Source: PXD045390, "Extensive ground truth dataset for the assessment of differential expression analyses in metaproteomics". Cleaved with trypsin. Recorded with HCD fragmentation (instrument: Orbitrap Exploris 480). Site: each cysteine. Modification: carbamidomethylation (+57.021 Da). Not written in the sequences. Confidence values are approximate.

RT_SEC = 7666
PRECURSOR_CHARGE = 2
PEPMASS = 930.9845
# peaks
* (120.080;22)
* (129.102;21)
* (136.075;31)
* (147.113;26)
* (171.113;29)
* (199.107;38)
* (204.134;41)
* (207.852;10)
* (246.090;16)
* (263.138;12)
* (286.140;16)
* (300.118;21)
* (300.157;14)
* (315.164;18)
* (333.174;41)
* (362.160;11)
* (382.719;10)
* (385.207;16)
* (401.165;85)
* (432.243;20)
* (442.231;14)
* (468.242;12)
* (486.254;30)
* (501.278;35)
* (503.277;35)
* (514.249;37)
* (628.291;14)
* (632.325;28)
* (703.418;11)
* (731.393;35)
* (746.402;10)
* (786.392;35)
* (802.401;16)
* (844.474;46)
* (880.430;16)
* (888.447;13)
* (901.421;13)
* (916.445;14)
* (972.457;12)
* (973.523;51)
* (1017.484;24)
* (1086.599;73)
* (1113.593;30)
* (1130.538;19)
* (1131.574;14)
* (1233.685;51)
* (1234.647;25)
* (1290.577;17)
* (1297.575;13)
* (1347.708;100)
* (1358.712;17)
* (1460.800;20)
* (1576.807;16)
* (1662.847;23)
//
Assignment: TPSDINFLEIVEAVEGK
Conf.: 0.99
Precursor error: +1.5 ppm
Matched intensity: 69%
Bonds covered: 15 of 16
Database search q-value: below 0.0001
Observed mass: 1859.954 Da
Order not shown by the fragments: T1-P2
Fragment ions:
147.113 y1
204.134 y2
333.174 y3
432.243 y4
503.277 y5
632.325 y6
731.393 y7
844.474 y8
973.523 y9
1086.599 y10
1233.685 y11
1347.708 y12
1460.800 y13
1662.847 y15
199.107 b2
286.140 b3
401.165 b4
514.249 b5
628.291 b6
888.447 b8
1017.484 b9
129.102 y1-18
315.164 y3-18
486.254 y5-17
171.113 a2
300.118 int(PSD)
300.157 int(VEA)
120.080 imm(F)